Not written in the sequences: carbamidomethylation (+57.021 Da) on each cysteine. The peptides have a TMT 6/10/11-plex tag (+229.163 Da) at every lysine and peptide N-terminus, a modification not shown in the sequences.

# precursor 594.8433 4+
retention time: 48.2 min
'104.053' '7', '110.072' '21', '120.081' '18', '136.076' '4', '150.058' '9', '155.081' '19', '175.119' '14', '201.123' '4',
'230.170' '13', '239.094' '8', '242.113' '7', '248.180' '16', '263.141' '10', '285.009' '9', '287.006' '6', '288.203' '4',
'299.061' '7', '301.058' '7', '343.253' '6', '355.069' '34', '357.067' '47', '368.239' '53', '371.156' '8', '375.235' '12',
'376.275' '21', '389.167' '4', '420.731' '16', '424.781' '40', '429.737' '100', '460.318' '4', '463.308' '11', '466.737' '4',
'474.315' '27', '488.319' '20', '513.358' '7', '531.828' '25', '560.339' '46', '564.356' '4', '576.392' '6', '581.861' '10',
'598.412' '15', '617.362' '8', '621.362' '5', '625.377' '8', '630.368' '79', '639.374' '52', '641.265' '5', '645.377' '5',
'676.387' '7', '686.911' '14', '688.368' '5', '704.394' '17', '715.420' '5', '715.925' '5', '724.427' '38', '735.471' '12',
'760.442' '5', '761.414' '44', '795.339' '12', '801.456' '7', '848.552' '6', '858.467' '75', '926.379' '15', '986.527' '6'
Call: ILAAHLVDGASLGAPGSEISLR
Certainty: near certain
Runners-up: none close
Theoretical neutral mass: 2375.3375 Da; Bond coverage: 18 of 21; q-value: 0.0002; Residues the ladder does not order: L2-A4, A10-S11
Fragment matches:
- 110.07: H immonium
- 155.08: internal-PG
- 175.12: y1
- 201.12: internal-SL
- 230.17: intact tag
- 242.11: internal-PGS
- 288.20: y2
- 343.25: b1
- 368.24: b5++
- 371.16: internal-PGSE
- 375.24: y3
- 420.73: y8-H2O++
- 424.78: b6++
- 429.74: y8++
- 474.32: b7++
- 488.32: y4
- 531.83: b8++
- 560.34: b9++
- 598.41: b4
- 617.36: y5
- 630.37: b11-H2O++
- 639.37: b11++
- 686.91: b12-H2O++
- 704.39: y6
- 715.42: b13-H2O++
- 715.93: b13-H2O++ isotope
- 724.43: b13++
- 735.47: b5
- 761.41: y7
- 848.55: b6
- 858.47: y8
- 986.53: y10

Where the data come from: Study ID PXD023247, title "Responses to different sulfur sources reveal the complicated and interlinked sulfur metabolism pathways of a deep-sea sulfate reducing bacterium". The material is from Oceanidesulfovibrio marinus. Recorded for this sample: run type: fraction series; strain: CS1; material: cells. Digested with trypsin. Which instrument and fragmentation? Q Exactive Plus and HCD.